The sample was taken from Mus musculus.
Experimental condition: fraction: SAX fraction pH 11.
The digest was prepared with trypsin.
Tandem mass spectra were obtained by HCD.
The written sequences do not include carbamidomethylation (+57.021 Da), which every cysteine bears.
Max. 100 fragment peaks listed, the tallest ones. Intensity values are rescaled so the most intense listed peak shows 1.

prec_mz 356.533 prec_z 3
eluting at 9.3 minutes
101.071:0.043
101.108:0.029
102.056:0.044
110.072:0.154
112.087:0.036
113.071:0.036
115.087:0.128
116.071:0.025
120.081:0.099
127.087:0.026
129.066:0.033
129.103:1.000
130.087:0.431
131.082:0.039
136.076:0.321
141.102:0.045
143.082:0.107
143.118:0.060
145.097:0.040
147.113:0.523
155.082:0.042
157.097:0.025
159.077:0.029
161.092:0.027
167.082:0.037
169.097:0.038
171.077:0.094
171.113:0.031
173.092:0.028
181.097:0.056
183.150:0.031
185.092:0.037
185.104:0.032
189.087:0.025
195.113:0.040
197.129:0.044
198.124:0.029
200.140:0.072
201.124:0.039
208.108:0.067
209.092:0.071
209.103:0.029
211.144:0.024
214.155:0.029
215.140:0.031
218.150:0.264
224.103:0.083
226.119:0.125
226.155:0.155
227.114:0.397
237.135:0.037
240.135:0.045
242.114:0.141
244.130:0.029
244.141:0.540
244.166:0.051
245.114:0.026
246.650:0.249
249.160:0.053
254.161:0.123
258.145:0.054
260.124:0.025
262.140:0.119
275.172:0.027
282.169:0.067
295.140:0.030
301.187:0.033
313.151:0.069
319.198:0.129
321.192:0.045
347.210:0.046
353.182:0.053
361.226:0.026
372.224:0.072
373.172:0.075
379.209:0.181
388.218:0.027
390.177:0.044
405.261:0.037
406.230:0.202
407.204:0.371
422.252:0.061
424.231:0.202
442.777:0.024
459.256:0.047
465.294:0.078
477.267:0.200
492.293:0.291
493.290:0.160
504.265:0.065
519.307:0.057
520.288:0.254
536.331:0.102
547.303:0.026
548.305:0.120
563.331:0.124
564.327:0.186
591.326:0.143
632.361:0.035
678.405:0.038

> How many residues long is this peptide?
Length: 10 residues.

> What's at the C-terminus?
Lysine, symbol K.

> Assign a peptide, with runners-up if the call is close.
SRYIAASTAK
Posterior probability: 0.99
Other candidates: nothing close

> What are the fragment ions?
m/z 147.113: y_1
m/z 218.150: y_2
m/z 319.198: y_3
m/z 406.230: y_4
m/z 477.267: y_5
m/z 548.305: y_6
m/z 244.141: b_2
m/z 407.204: b_3
m/z 520.288: b_4
m/z 591.326: b_5
m/z 129.103: y_1-18
m/z 130.087: y_1-17
m/z 200.140: y_2-18
m/z 201.124: y_2-17
m/z 301.187: y_3-18
m/z 388.218: y_4-18
m/z 459.256: y_5-18
m/z 227.114: b_2-17
m/z 390.177: b_3-17
m/z 379.209: a_3
m/z 492.293: a_4
m/z 563.331: a_5
m/z 115.087: internal AA-28
m/z 131.082: internal AS-28
m/z 143.082: internal AA
m/z 145.097: internal TA-28
m/z 155.082: internal TA-18
m/z 159.077: internal AS
m/z 161.092: internal ST-28
m/z 171.077: internal ST-18
m/z 173.092: internal TA
m/z 189.087: internal ST
m/z 242.114: internal AST-18
m/z 260.124: internal AST
m/z 101.108: Imm-K
m/z 112.087: Imm-R-17
m/z 136.076: Imm-Y

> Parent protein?
tRNA (guanine(27)-N(2))-dimethyltransferase (Trmt1l, A2RSY6), residues 211 to 220.

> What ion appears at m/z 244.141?
Peak at m/z 244.141, assigned b_2: the first 2 residues (SR), charge 1+.

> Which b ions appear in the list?
b2, b3, b4 and b5.

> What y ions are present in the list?
y1, y2, y3, y4, y5 and y6.